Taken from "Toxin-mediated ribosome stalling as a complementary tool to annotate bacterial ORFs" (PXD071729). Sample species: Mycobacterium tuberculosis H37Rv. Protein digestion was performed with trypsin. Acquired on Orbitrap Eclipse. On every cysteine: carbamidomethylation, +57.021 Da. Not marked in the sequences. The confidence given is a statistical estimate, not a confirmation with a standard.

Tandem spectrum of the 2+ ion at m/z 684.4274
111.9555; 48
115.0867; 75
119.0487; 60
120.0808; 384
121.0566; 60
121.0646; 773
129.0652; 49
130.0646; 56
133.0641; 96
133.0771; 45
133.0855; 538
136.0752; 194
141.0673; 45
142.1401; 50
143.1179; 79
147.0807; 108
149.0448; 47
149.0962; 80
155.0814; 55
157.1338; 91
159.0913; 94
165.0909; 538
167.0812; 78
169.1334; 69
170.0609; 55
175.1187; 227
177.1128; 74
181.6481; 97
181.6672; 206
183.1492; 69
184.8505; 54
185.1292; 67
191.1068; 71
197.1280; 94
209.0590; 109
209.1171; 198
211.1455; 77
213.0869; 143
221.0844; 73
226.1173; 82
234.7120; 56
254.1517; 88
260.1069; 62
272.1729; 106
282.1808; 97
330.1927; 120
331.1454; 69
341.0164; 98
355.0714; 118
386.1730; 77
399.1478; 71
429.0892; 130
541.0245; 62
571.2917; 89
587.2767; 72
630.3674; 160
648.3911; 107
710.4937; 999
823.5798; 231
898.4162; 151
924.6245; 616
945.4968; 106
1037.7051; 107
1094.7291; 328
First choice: AAMGLTIPVLLIR
Reliability: 99%
Runners-up: -
Modifications: none; Share of listed intensity explained: 28%; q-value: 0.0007; Protein match: Possible peroxidase BpoB (Non-haem peroxidase) (bpoB, O06575); Residues: 236-248; Protein's organism: Mycobacterium tuberculosis; Residues the ladder does not order: A1-M3, P8-I12
Peak annotations:
a(2): 115.0867
y(1): 175.1187
internal AMG: 260.1069
b(4): 331.1454
y(6): 710.4937
y(7): 823.5798
y(8): 924.6245
y(9): 1037.7051
y(10): 1094.7291